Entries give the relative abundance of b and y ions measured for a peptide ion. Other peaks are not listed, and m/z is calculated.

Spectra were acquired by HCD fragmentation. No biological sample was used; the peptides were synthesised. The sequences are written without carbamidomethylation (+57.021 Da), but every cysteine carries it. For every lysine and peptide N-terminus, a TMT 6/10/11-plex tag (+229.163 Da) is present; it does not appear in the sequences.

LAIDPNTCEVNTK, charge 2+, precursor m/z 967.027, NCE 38
```
mz=343.254; relInt=490; ann=b1
mz=376.276; relInt=210; ann=y1
mz=414.291; relInt=659; ann=b2
mz=477.323; relInt=180; ann=y2
mz=527.375; relInt=220; ann=b3
mz=591.366; relInt=250; ann=y3
mz=642.402; relInt=999; ann=b4
mz=646.329; relInt=10; ann=y9++
mz=690.435; relInt=120; ann=y4
mz=819.477; relInt=40; ann=y5
mz=853.498; relInt=30; ann=b6
mz=954.546; relInt=10; ann=b7
mz=979.508; relInt=50; ann=y6
mz=1080.556; relInt=40; ann=y7
mz=1194.599; relInt=20; ann=y8
mz=1243.619; relInt=30; ann=b9
mz=1291.651; relInt=270; ann=y9
mz=1342.687; relInt=10; ann=b10
mz=1406.678; relInt=30; ann=y10
mz=1590.799; relInt=10; ann=y12
```

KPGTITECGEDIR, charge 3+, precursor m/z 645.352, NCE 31
```
mz=175.119; relInt=90; ann=y1
mz=288.203; relInt=699; ann=y2
mz=294.218; relInt=100; ann=b1++
mz=403.230; relInt=20; ann=y3
mz=421.779; relInt=40; ann=b4++
mz=478.321; relInt=60; ann=b5++
mz=528.845; relInt=50; ann=b6++
mz=587.428; relInt=100; ann=b1
mz=589.294; relInt=20; ann=y5
mz=593.366; relInt=90; ann=b7++
mz=673.381; relInt=40; ann=b8++
mz=674.314; relInt=30; ann=y12++
mz=701.892; relInt=30; ann=b9++
mz=749.325; relInt=40; ann=y6
mz=766.413; relInt=70; ann=b10++
mz=823.927; relInt=999; ann=b11++
mz=878.367; relInt=20; ann=y7
mz=880.469; relInt=30; ann=b12++
mz=955.634; relInt=10; ann=b5
mz=979.415; relInt=50; ann=y8
mz=1092.499; relInt=20; ann=y9
mz=1185.724; relInt=10; ann=b7
mz=1347.621; relInt=80; ann=y12
```

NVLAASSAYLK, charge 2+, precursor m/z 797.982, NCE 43
```
mz=344.213; relInt=999; ann=b1
mz=376.276; relInt=440; ann=y1
mz=443.282; relInt=679; ann=b2
mz=489.360; relInt=230; ann=y2
mz=556.366; relInt=490; ann=b3
mz=627.403; relInt=340; ann=b4
mz=652.423; relInt=140; ann=y3
mz=698.440; relInt=150; ann=b5
mz=723.460; relInt=70; ann=y4
mz=785.472; relInt=90; ann=b6
mz=810.492; relInt=60; ann=y5
mz=872.504; relInt=70; ann=b7
mz=897.524; relInt=80; ann=y6
mz=943.541; relInt=60; ann=b8
mz=968.561; relInt=70; ann=y7
mz=1039.599; relInt=70; ann=y8
mz=1106.604; relInt=30; ann=b9
mz=1152.683; relInt=30; ann=y9
mz=1219.688; relInt=10; ann=b10
mz=1251.751; relInt=10; ann=y10
```

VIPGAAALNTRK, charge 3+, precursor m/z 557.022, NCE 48
```
mz=266.692; relInt=10; ann=y2++
mz=317.216; relInt=30; ann=y3++
mz=329.239; relInt=999; ann=b1
mz=376.276; relInt=300; ann=y1
mz=442.323; relInt=370; ann=b2
mz=466.298; relInt=10; ann=y6++
mz=501.816; relInt=10; ann=y7++
mz=532.377; relInt=10; ann=y2
mz=537.335; relInt=10; ann=y8++
mz=565.846; relInt=30; ann=y9++
mz=596.397; relInt=150; ann=b4
mz=614.372; relInt=200; ann=y10++
mz=633.424; relInt=10; ann=y3
mz=667.434; relInt=140; ann=b5
mz=670.914; relInt=20; ann=y11++
mz=738.471; relInt=70; ann=b6
mz=747.467; relInt=20; ann=y4
mz=809.508; relInt=40; ann=b7
mz=860.552; relInt=10; ann=y5
mz=931.589; relInt=20; ann=y6
mz=1002.626; relInt=20; ann=y7
mz=1130.684; relInt=20; ann=y9
mz=1227.737; relInt=50; ann=y10
```

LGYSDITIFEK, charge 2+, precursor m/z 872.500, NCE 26
```
mz=343.254; relInt=649; ann=b1
mz=376.276; relInt=669; ann=y1
mz=400.276; relInt=150; ann=b2
mz=505.318; relInt=280; ann=y2
mz=563.339; relInt=340; ann=b3
mz=650.371; relInt=150; ann=b4
mz=652.387; relInt=589; ann=y3
mz=765.398; relInt=999; ann=b5
mz=866.518; relInt=500; ann=y5
mz=878.482; relInt=330; ann=b6
mz=979.603; relInt=809; ann=y6
mz=1092.614; relInt=290; ann=b8
mz=1094.630; relInt=170; ann=y7
mz=1181.661; relInt=300; ann=y8
mz=1239.682; relInt=220; ann=b9
mz=1344.725; relInt=130; ann=y9
mz=1368.725; relInt=310; ann=b10
mz=1401.746; relInt=509; ann=y10
```

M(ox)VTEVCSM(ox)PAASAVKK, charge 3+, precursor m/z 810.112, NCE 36
```
mz=367.270; relInt=42; ann=y2++
mz=376.276; relInt=291; ann=y1
mz=377.206; relInt=166; ann=b1
mz=416.805; relInt=83; ann=y3++
mz=452.323; relInt=166; ann=y4++
mz=476.274; relInt=125; ann=b2
mz=495.839; relInt=208; ann=y5++
mz=531.358; relInt=166; ann=y6++
mz=577.322; relInt=83; ann=b3
mz=615.403; relInt=999; ann=y8++
mz=688.920; relInt=42; ann=y9++
mz=706.364; relInt=375; ann=b4
mz=733.534; relInt=291; ann=y2
mz=805.433; relInt=416; ann=b5
mz=812.452; relInt=83; ann=y11++
mz=832.602; relInt=208; ann=y3
mz=903.639; relInt=250; ann=y4
mz=926.507; relInt=83; ann=y13++
mz=965.463; relInt=125; ann=b6
mz=977.031; relInt=42; ann=y14++
mz=990.671; relInt=458; ann=y5
mz=1026.565; relInt=42; ann=y15++
mz=1052.495; relInt=125; ann=b7
mz=1061.708; relInt=333; ann=y6
mz=1132.745; relInt=125; ann=y7
mz=1199.531; relInt=83; ann=b8
mz=1229.798; relInt=624; ann=y8
```